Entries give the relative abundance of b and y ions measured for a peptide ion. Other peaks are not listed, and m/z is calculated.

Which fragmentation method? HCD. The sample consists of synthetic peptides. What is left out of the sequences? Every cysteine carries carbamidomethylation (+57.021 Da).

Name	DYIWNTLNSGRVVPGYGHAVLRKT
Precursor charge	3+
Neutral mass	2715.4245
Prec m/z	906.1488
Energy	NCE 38
120.07 13 [y1]
279.10 100 [b2]
392.18 16 [b3]
578.26 14 [b4]
599.84 22 [y11 2+]
616.41 13 [y5]
687.45 24 [y6]
848.98 23 [y16 2+]
881.53 22 [y8]
906.01 24 [y17 2+]
962.55 17 [y18 2+]
1013.07 37 [y19 2+]
1070.09 47 [y20 2+]
1101.62 13 [y10]
1163.13 56 [y21 2+]
1198.67 57 [y11]

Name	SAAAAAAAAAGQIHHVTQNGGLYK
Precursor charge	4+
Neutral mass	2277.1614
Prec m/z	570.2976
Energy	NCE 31
147.11 13 [y1]
159.08 85 [b2]
230.11 56 [b3]
301.15 13 [b4]
310.18 12 [y2]
326.18 5 [y6 2+]
372.19 14 [b5]
423.26 4 [y3]
443.22 13 [b6]
514.26 21 [b7]
517.94 6 [y14 3+]
541.62 14 [y15 3+]
558.79 7 [y10 2+]
565.30 16 [y16 3+]
585.30 10 [b8]
588.98 19 [y17 3+]
612.66 16 [y18 3+]
627.32 25 [y11 2+]
636.33 18 [y19 3+]
651.35 9 [y6]
660.01 9 [y20 3+]
683.86 11 [y12 2+]
707.37 9 [y22 3+]
776.40 80 [y14 2+]
811.92 83 [y15 2+]
847.44 100 [y16 2+]
880.45 13 [y8]
882.96 80 [y17 2+]
918.48 54 [y18 2+]
954.00 24 [y19 2+]
989.52 11 [y20 2+]
1116.58 13 [y10]
1253.64 6 [y11]

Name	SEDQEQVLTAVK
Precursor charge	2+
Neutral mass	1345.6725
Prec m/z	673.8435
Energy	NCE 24
147.11 100 [y1]
217.08 59 [b2]
246.18 20 [y2]
317.22 27 [y3]
332.11 30 [b3]
418.27 44 [y4]
460.17 21 [b4]
531.35 42 [y5]
565.81 34 [y10 2+]
589.21 13 [b5]
630.42 26 [y6]
887.52 53 [y8]
929.42 14 [b8]
1030.47 19 [b9]
1130.61 50 [y10]
1200.57 28 [b11]

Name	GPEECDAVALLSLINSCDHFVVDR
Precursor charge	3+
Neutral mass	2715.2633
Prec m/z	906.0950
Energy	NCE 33
155.08 75 [b2]
175.12 46 [y1]
284.12 70 [b3]
290.15 19 [y2]
389.21 37 [y3]
413.17 35 [b4]
488.28 29 [y4]
567.75 19 [y9 2+]
573.20 13 [b5]
624.77 27 [y10 2+]
635.35 37 [y5]
681.32 33 [y11 2+]
688.22 14 [b6]
737.86 21 [y12 2+]
759.26 19 [b7]
772.41 62 [y6]
781.38 38 [y13 2+]
837.92 35 [y14 2+]
858.33 16 [b8]
887.44 23 [y7]
894.46 40 [y15 2+]
929.37 25 [b9]
929.98 64 [y16 2+]
979.51 26 [y17 2+]
1015.03 18 [y18 2+]
1042.45 22 [b10]
1047.47 33 [y8]
1072.54 23 [y19 2+]
1134.50 57 [y9]
1152.56 26 [y20 2+]
1217.08 11 [y21 2+]
1248.54 100 [y10]
1361.63 66 [y11]
1474.71 27 [y12]
1561.74 57 [y13]
1674.83 19 [y14]
1858.95 11 [y16]

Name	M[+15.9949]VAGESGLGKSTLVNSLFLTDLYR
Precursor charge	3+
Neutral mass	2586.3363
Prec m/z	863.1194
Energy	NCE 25
175.12 7 [y1]
247.11 59 [b2]
318.15 52 [b3]
338.18 9 [y2]
375.17 7 [b4]
451.27 12 [y3]
464.25 3 [y7 2+]
473.74 1 [b10 2+]
504.21 18 [b5]
517.25 1 [b11 2+]
520.79 2 [y8 2+]
564.31 1 [y9 2+]
566.29 21 [y4]
567.78 5 [b12 2+]
591.24 8 [b6]
621.33 2 [y10 2+]
624.32 15 [b13 2+]
648.27 3 [b7]
667.34 52 [y5]
670.86 2 [y11 2+]
673.85 17 [b14 2+]
730.87 14 [b15 2+]
761.35 12 [b8]
774.39 30 [b16 2+]
780.43 56 [y6]
818.37 3 [b9]
821.45 1 [y14 2+]
830.93 9 [b17 2+]
885.49 2 [y15 2+]
904.47 9 [b18 2+]
914.00 13 [y16 2+]
927.49 100 [y7]
946.47 3 [b10]
961.01 2 [b19 2+]
970.55 2 [y17 2+]
999.06 9 [y18 2+]
1011.53 2 [b20 2+]
1040.58 21 [y8]
1042.57 20 [y19 2+]
1069.05 3 [b21 2+]
1107.09 6 [y20 2+]
1125.59 1 [b22 2+]
1127.61 26 [y9]
1134.55 5 [b12]
1135.60 32 [y21 2+]
1171.12 48 [y22 2+]
1220.66 2 [y23 2+]
1241.65 33 [y10]
1247.63 9 [b13]
1340.72 11 [y11]
1346.70 8 [b14]
1453.80 3 [y12]
1460.74 1 [b15]
1547.77 1 [b16]
1554.85 1 [y13]
1641.88 2 [y14]
1660.86 1 [b17]